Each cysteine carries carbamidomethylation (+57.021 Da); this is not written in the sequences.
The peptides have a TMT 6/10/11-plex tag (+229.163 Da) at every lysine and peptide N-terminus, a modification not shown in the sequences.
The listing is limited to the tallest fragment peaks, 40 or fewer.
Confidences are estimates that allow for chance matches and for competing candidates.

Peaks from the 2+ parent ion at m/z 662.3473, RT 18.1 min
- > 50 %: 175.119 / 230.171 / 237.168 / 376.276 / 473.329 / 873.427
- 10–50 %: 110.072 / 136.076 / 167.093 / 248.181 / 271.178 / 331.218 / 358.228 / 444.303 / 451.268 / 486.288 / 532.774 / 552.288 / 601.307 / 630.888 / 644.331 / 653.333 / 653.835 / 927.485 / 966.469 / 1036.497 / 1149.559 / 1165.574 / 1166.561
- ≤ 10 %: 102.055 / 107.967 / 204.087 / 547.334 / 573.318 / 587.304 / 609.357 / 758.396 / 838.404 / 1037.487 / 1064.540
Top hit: QQSANDYIR
ID confidence: 0.99
Formula: C53[13C]4H91N16[15N]O19 | Explained intensity: 41% | Cleavages seen: 7 of 8 | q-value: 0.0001 | Source protein: CKLF-like MARVEL transmembrane domain containing 4 (Cmtm4, A0ABK0L8K2) | Location: 181-189 | Neutral mass: 1322.680 Da | Residues the ladder does not order: A4-N5
Annotated peaks:
230.171: intact tag
175.119: y1
873.427: b6
451.268: y3
136.076: imm Y
653.835: p-NH3²⁺
358.228: b1
1036.497: b7
1149.559: b8
653.333: p-H2O²⁺
966.469: y8
486.288: b2
271.178: y2-NH3
838.404: y7
758.396: b5
573.318: b3

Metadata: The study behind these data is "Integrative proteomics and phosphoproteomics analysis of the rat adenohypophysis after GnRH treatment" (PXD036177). Sample source (organism): Rattus norvegicus. Recorded for this sample: material: adenohypophysis; multiplexed conditions: negative control and GnRH (gonadorelin) treated. The digestion used trypsin. Spectra from Q Exactive HF, fragmentation method HCD.